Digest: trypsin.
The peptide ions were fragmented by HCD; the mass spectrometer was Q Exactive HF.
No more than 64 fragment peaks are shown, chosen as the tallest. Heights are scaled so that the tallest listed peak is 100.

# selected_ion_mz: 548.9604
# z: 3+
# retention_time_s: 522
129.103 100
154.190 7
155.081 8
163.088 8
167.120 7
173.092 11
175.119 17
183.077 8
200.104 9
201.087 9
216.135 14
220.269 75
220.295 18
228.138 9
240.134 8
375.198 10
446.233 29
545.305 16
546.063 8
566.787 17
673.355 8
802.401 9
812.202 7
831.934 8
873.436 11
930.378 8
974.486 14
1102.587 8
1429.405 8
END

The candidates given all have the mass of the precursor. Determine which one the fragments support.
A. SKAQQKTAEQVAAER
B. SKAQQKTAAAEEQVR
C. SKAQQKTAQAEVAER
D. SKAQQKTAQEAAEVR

Candidate A. How many b and y ions match? 10 for A, 6 for B, 7 for C and 7 for D.

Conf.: very strong, 99%
Ions assigned: 175.119: y(1), 216.135: b(2), 375.198: y(3), 446.233: y(4), 545.305: y(5), 673.355: y(6), 802.401: y(7), 873.436: y(8), 974.486: y(9), 1102.587: y(10)